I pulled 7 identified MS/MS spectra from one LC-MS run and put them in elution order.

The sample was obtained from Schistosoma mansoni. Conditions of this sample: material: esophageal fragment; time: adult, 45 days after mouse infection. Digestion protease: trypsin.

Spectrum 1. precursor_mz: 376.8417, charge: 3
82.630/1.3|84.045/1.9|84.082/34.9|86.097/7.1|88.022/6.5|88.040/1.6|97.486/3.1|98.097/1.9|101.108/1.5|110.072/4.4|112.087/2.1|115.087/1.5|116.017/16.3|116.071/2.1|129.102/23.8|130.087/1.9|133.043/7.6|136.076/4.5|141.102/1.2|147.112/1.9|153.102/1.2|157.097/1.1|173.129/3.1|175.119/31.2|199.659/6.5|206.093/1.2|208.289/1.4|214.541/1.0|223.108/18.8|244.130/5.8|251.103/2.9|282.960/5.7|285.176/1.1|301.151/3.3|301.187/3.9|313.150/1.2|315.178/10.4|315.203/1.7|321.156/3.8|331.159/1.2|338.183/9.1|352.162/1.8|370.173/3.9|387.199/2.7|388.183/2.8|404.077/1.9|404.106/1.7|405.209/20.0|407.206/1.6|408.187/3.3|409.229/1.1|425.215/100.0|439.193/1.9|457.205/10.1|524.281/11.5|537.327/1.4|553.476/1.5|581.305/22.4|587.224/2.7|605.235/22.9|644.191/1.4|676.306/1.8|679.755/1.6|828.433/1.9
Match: KDGSC(+57.02)GVSYR [99%]
Peak annotations:
82.630/1.3 n/a|84.045/1.9 n/a|84.082/34.9 imm(K-NH3)|86.097/7.1 n/a|88.022/6.5 n/a|88.040/1.6 imm(D)|97.486/3.1 n/a|98.097/1.9 n/a|101.108/1.5 a1|110.072/4.4 n/a|112.087/2.1 imm(R-NH3)|115.087/1.5 n/a|116.017/16.3 n/a|116.071/2.1 n/a|129.102/23.8 int. GV-CO|130.087/1.9 n/a|133.043/7.6 imm(C(cam))|136.076/4.5 imm(Y)|141.102/1.2 n/a|147.112/1.9 n/a|153.102/1.2 n/a|157.097/1.1 int. GV|173.129/3.1 n/a|175.119/31.2 y1|199.659/6.5 n/a|206.093/1.2 n/a|208.289/1.4 n/a|214.541/1.0 n/a|223.108/18.8 int. SY-CO|244.130/5.8 b2|251.103/2.9 int. SY|282.960/5.7 n/a|285.176/1.1 n/a|301.151/3.3 b3|301.187/3.9 n/a|313.150/1.2 n/a|315.178/10.4 n/a|315.203/1.7 n/a|321.156/3.8 y2-NH3|331.159/1.2 n/a|338.183/9.1 y2|352.162/1.8 n/a|370.173/3.9 b4-H2O|387.199/2.7 n/a|388.183/2.8 b4|404.077/1.9 n/a|404.106/1.7 n/a|405.209/20.0 n/a|407.206/1.6 y3-H2O|408.187/3.3 y3-NH3|409.229/1.1 n/a|425.215/100.0 y3|439.193/1.9 n/a|457.205/10.1 n/a|524.281/11.5 y4|537.327/1.4 n/a|553.476/1.5 n/a|581.305/22.4 y5|587.224/2.7 b6-H2O|605.235/22.9 b6|644.191/1.4 n/a|676.306/1.8 n/a|679.755/1.6 n/a|828.433/1.9 n/a

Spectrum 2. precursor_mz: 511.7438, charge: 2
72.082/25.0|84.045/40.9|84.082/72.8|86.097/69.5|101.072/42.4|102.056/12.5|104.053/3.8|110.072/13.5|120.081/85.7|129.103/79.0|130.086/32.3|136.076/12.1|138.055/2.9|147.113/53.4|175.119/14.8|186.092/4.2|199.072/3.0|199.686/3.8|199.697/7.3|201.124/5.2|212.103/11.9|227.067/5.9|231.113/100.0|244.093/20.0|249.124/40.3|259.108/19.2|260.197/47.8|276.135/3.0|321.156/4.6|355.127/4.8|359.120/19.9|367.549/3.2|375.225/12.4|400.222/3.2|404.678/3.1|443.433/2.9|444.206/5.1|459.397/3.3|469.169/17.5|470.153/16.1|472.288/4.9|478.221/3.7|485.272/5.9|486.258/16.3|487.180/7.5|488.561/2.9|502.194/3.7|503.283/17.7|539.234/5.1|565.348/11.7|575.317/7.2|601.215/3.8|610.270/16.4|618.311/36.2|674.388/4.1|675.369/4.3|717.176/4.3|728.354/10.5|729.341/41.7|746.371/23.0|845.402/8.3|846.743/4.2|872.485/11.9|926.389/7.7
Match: EFQDQDIK [99%]
Peak annotations:
72.082/25.0 n/a|84.045/40.9 imm(E-H2O)|84.082/72.8 imm(K-NH3)|86.097/69.5 imm(L/I)|101.072/42.4 imm(Q)|102.056/12.5 a1|104.053/3.8 n/a|110.072/13.5 n/a|120.081/85.7 imm(F)|129.103/79.0 y1-H2O|130.086/32.3 y1-NH3|136.076/12.1 n/a|138.055/2.9 n/a|147.113/53.4 y1|175.119/14.8 n/a|186.092/4.2 n/a|199.072/3.0 n/a|199.686/3.8 n/a|199.697/7.3 n/a|201.124/5.2 n/a|212.103/11.9 n/a|227.067/5.9 n/a|231.113/100.0 n/a|244.093/20.0 int. QD|249.124/40.3 a2|259.108/19.2 b2-H2O|260.197/47.8 y2|276.135/3.0 int. FQ|321.156/4.6 n/a|355.127/4.8 n/a|359.120/19.9 int. DQD|367.549/3.2 n/a|375.225/12.4 y3|400.222/3.2 n/a|404.678/3.1 n/a|443.433/2.9 n/a|444.206/5.1 n/a|459.397/3.3 n/a|469.169/17.5 n/a|470.153/16.1 n/a|472.288/4.9 n/a|478.221/3.7 n/a|485.272/5.9 y4-H2O|486.258/16.3 y4-NH3|487.180/7.5 int. QDQD|488.561/2.9 n/a|502.194/3.7 b4-H2O|503.283/17.7 y4|539.234/5.1 n/a|565.348/11.7 n/a|575.317/7.2 n/a|601.215/3.8 n/a|610.270/16.4 n/a|618.311/36.2 y5|674.388/4.1 n/a|675.369/4.3 n/a|717.176/4.3 n/a|728.354/10.5 y6-H2O|729.341/41.7 y6-NH3|746.371/23.0 y6|845.402/8.3 n/a|846.743/4.2 n/a|872.485/11.9 n/a|926.389/7.7 n/a

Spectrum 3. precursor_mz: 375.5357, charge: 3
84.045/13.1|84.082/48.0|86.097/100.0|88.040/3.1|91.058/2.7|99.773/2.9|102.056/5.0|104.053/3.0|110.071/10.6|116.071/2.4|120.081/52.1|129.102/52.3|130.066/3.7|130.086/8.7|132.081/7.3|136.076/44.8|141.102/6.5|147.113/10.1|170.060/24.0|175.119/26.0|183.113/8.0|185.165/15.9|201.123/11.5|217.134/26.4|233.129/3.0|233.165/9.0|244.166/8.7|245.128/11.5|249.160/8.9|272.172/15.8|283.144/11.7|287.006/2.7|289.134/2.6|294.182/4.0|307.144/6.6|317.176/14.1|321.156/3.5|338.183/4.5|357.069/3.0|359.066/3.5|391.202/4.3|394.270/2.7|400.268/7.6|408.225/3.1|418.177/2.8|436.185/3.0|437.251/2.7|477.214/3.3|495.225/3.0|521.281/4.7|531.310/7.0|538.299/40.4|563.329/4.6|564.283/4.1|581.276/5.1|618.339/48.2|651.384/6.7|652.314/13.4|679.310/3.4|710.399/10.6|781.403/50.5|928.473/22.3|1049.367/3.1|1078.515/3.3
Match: VPFYSMKPR [99%]
Peak annotations:
84.045/13.1 n/a|84.082/48.0 imm(K-NH3)|86.097/100.0 n/a|88.040/3.1 n/a|91.058/2.7 n/a|99.773/2.9 n/a|102.056/5.0 n/a|104.053/3.0 imm(M)|110.071/10.6 n/a|116.071/2.4 n/a|120.081/52.1 imm(F)|129.102/52.3 n/a|130.066/3.7 n/a|130.086/8.7 n/a|132.081/7.3 n/a|136.076/44.8 imm(Y)|141.102/6.5 n/a|147.113/10.1 n/a|170.060/24.0 n/a|175.119/26.0 y1|183.113/8.0 n/a|185.165/15.9 n/a|201.123/11.5 n/a|217.134/26.4 n/a|233.129/3.0 n/a|233.165/9.0 n/a|244.166/8.7 n/a|245.128/11.5 n/a|249.160/8.9 n/a|272.172/15.8 y2|283.144/11.7 n/a|287.006/2.7 n/a|289.134/2.6 n/a|294.182/4.0 n/a|307.144/6.6 n/a|317.176/14.1 n/a|321.156/3.5 n/a|338.183/4.5 n/a|357.069/3.0 n/a|359.066/3.5 n/a|391.202/4.3 y6++|394.270/2.7 n/a|400.268/7.6 y3|408.225/3.1 n/a|418.177/2.8 n/a|436.185/3.0 n/a|437.251/2.7 n/a|477.214/3.3 n/a|495.225/3.0 int. PFYS|521.281/4.7 n/a|531.310/7.0 y4|538.299/40.4 n/a|563.329/4.6 n/a|564.283/4.1 n/a|581.276/5.1 n/a|618.339/48.2 y5|651.384/6.7 n/a|652.314/13.4 n/a|679.310/3.4 n/a|710.399/10.6 n/a|781.403/50.5 y6|928.473/22.3 y7|1049.367/3.1 n/a|1078.515/3.3 n/a

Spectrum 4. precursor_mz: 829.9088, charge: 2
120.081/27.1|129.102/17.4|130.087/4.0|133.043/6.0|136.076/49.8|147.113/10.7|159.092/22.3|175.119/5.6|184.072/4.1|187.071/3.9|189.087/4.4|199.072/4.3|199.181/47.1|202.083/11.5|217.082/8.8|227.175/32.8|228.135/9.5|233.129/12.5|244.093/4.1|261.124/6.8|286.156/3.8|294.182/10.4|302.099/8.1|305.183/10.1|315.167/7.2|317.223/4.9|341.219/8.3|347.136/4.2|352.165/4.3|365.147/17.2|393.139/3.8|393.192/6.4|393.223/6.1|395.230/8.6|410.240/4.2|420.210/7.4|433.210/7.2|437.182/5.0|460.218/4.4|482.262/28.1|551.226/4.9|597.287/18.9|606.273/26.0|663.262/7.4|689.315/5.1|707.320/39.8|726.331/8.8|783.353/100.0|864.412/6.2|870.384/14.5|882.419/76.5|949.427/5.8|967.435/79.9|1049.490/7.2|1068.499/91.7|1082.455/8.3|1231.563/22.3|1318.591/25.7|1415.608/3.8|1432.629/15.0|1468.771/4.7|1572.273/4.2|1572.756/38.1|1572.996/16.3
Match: ILNSYWVGEDSTFK [99%]
Peak annotations:
120.081/27.1 imm(F)|129.102/17.4 y1-H2O|130.087/4.0 y1-NH3|133.043/6.0 n/a|136.076/49.8 imm(Y)|147.113/10.7 y1|159.092/22.3 imm(W)|175.119/5.6 n/a|184.072/4.1 int. NS-H2O|187.071/3.9 int. GE|189.087/4.4 int. ST|199.072/4.3 n/a|199.181/47.1 a2|202.083/11.5 int. NS|217.082/8.8 n/a|227.175/32.8 b2|228.135/9.5 int. LN|233.129/12.5 n/a|244.093/4.1 n/a|261.124/6.8 n/a|286.156/3.8 int. WV|294.182/10.4 y2|302.099/8.1 int. GED|305.183/10.1 n/a|315.167/7.2 int. LNS|317.223/4.9 n/a|341.219/8.3 b3|347.136/4.2 int. NSY-H2O|352.165/4.3 n/a|365.147/17.2 int. NSY|393.139/3.8 n/a|393.192/6.4 n/a|393.223/6.1 n/a|395.230/8.6 y3|410.240/4.2 b4-H2O|420.210/7.4 n/a|433.210/7.2 n/a|437.182/5.0 int. SYW|460.218/4.4 n/a|482.262/28.1 y4|551.226/4.9 int. NSYW|597.287/18.9 y5|606.273/26.0 n/a|663.262/7.4 n/a|689.315/5.1 n/a|707.320/39.8 n/a|726.331/8.8 y6|783.353/100.0 y7|864.412/6.2 y8-H2O|870.384/14.5 n/a|882.419/76.5 y8|949.427/5.8 n/a|967.435/79.9 n/a|1049.490/7.2 n/a|1068.499/91.7 y9|1082.455/8.3 n/a|1231.563/22.3 y10|1318.591/25.7 y11|1415.608/3.8 y12-NH3|1432.629/15.0 y12|1468.771/4.7 n/a|1572.273/4.2 n/a|1572.756/38.1 n/a|1572.996/16.3 n/a
Further peaks fit a co-eluting peptide: YGEDFGFVSENC(+57.02)DPYTGEDTGK (3+), giving y3 305.183, y4 420.210, y6 606.273, y7 707.320, y8 870.384, y9 967.435

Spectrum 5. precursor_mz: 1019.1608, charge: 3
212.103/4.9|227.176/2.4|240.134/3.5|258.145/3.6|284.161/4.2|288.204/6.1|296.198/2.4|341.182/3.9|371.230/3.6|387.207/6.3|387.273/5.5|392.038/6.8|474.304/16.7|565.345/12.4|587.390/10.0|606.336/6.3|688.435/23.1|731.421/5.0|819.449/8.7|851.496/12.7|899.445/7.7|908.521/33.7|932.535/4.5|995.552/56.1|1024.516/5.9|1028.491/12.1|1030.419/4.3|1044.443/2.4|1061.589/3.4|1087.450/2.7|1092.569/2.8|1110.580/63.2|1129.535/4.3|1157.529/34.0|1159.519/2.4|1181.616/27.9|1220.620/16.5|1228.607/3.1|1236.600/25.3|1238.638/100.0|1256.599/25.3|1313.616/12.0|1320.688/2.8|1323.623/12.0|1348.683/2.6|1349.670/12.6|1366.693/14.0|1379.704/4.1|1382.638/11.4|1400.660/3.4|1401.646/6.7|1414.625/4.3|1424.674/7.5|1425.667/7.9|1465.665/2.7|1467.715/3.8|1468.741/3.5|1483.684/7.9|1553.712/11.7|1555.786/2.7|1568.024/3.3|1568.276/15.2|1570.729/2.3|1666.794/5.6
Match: LLC(+57.02)LFDHEEVGSTSTQGADSGYTLSVIR [99%]
Peak annotations:
212.103/4.9 n/a|227.176/2.4 b2|240.134/3.5 n/a|258.145/3.6 n/a|284.161/4.2 n/a|288.204/6.1 y2|296.198/2.4 n/a|341.182/3.9 n/a|371.230/3.6 n/a|387.207/6.3 b3|387.273/5.5 y3|392.038/6.8 n/a|474.304/16.7 y4|565.345/12.4 n/a|587.390/10.0 y5|606.336/6.3 n/a|688.435/23.1 y6|731.421/5.0 n/a|819.449/8.7 n/a|851.496/12.7 y7|899.445/7.7 b7|908.521/33.7 y8|932.535/4.5 n/a|995.552/56.1 y9|1024.516/5.9 n/a|1028.491/12.1 b8|1030.419/4.3 n/a|1044.443/2.4 n/a|1061.589/3.4 n/a|1087.450/2.7 n/a|1092.569/2.8 y10-H2O|1110.580/63.2 y10|1129.535/4.3 a9|1157.529/34.0 b9|1159.519/2.4 n/a|1181.616/27.9 y11|1220.620/16.5 y12-H2O|1228.607/3.1 a10|1236.600/25.3 n/a|1238.638/100.0 y12|1256.599/25.3 b10|1313.616/12.0 b11|1320.688/2.8 n/a|1323.623/12.0 n/a|1348.683/2.6 y13-H2O|1349.670/12.6 y13-NH3|1366.693/14.0 y13|1379.704/4.1 n/a|1382.638/11.4 b12-H2O|1400.660/3.4 b12|1401.646/6.7 n/a|1414.625/4.3 n/a|1424.674/7.5 n/a|1425.667/7.9 n/a|1465.665/2.7 n/a|1467.715/3.8 n/a|1468.741/3.5 n/a|1483.684/7.9 b13-H2O|1553.712/11.7 n/a|1555.786/2.7 n/a|1568.024/3.3 n/a|1568.276/15.2 n/a|1570.729/2.3 b14-H2O|1666.794/5.6 n/a

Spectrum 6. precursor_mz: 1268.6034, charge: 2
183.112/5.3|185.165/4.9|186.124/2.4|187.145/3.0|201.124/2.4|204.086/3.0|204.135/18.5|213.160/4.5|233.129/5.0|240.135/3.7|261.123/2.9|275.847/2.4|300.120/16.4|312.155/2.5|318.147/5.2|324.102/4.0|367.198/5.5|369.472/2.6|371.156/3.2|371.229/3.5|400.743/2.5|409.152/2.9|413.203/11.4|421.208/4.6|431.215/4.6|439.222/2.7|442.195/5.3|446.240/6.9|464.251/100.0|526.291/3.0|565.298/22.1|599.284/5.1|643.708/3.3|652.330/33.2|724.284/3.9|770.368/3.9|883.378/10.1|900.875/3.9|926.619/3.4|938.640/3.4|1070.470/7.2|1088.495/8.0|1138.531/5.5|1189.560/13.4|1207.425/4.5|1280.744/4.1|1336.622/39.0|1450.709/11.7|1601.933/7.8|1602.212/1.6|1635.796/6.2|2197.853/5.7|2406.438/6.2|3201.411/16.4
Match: ISETLNEDNAIFTC(+57.02)YISTPYGK [90%]
Peak annotations:
183.112/5.3 b2-H2O|185.165/4.9 n/a|186.124/2.4 y2-H2O|187.145/3.0 n/a|201.124/2.4 b2|204.086/3.0 n/a|204.135/18.5 y2|213.160/4.5 n/a|233.129/5.0 int. PY-CO|240.135/3.7 n/a|261.123/2.9 int. PY|275.847/2.4 n/a|300.120/16.4 n/a|312.155/2.5 b3-H2O|318.147/5.2 int. PYG|324.102/4.0 int. C(+57.02)Y|367.198/5.5 y3|369.472/2.6 n/a|371.156/3.2 n/a|371.229/3.5 n/a|400.743/2.5 n/a|409.152/2.9 int. FTC(+57.02)|413.203/11.4 b4-H2O|421.208/4.6 n/a|431.215/4.6 b4|439.222/2.7 n/a|442.195/5.3 n/a|446.240/6.9 y4-H2O|464.251/100.0 y4|526.291/3.0 b5-H2O|565.298/22.1 y5|599.284/5.1 n/a|643.708/3.3 n/a|652.330/33.2 y6|724.284/3.9 n/a|770.368/3.9 n/a|883.378/10.1 n/a|900.875/3.9 n/a|926.619/3.4 n/a|938.640/3.4 n/a|1070.470/7.2 b10-NH3|1088.495/8.0 n/a|1138.531/5.5 n/a|1189.560/13.4 y10|1207.425/4.5 n/a|1280.744/4.1 n/a|1336.622/39.0 y11|1450.709/11.7 n/a|1601.933/7.8 n/a|1602.212/1.6 n/a|1635.796/6.2 n/a|2197.853/5.7 n/a|2406.438/6.2 n/a|3201.411/16.4 n/a

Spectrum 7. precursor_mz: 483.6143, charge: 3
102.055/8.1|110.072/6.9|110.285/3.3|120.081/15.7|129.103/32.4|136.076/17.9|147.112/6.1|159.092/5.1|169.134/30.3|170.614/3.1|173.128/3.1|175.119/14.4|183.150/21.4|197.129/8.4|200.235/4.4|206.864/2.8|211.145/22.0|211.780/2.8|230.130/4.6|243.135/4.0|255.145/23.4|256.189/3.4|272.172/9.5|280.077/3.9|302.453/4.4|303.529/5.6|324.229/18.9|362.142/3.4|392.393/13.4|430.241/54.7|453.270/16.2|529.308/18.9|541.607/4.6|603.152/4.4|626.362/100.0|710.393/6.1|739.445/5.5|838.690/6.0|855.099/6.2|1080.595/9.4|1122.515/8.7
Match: WAPLIEIPVSAPR [99%]
Peak annotations:
102.055/8.1 imm(E)|110.072/6.9 n/a|110.285/3.3 n/a|120.081/15.7 n/a|129.103/32.4 n/a|136.076/17.9 n/a|147.112/6.1 n/a|159.092/5.1 imm(W)|169.134/30.3 int. PV-CO|170.614/3.1 n/a|173.128/3.1 n/a|175.119/14.4 y1|183.150/21.4 int. PL-CO|197.129/8.4 int. PV|200.235/4.4 n/a|206.864/2.8 n/a|211.145/22.0 int. PL|211.780/2.8 n/a|230.130/4.6 a2|243.135/4.0 int. IE|255.145/23.4 y2-NH3|256.189/3.4 n/a|272.172/9.5 y2|280.077/3.9 n/a|302.453/4.4 n/a|303.529/5.6 n/a|324.229/18.9 int. PLI|362.142/3.4 n/a|392.393/13.4 n/a|430.241/54.7 y4|453.270/16.2 int. PLIE|529.308/18.9 y5|541.607/4.6 n/a|603.152/4.4 n/a|626.362/100.0 y6|710.393/6.1 b6|739.445/5.5 y7|838.690/6.0 n/a|855.099/6.2 n/a|1080.595/9.4 n/a|1122.515/8.7 n/a